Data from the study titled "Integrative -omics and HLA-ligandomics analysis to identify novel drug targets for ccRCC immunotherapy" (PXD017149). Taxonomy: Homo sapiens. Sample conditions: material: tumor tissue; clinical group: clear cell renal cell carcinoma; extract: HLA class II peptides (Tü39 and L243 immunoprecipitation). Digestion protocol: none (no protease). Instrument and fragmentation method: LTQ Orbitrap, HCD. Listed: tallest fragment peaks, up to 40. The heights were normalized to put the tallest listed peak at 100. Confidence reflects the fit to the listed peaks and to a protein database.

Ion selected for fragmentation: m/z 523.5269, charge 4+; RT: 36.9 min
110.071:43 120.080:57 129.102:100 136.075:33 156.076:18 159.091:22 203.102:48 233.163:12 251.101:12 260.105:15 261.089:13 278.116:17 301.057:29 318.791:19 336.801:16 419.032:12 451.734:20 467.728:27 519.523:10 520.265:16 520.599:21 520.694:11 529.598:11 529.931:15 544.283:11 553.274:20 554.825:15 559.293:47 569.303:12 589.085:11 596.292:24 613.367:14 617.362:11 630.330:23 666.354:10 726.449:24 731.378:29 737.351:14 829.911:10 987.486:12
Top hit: KDKSKEFQLFSSPHGKDL (prob. 60%)
Observed mass: 2090.078 Da
Marked peaks: 110.071 -> H immonium; 120.080 -> F immonium; 544.283 -> b9-NH3²⁺; 569.303 -> y5; 666.354 -> y6; 987.486 -> y9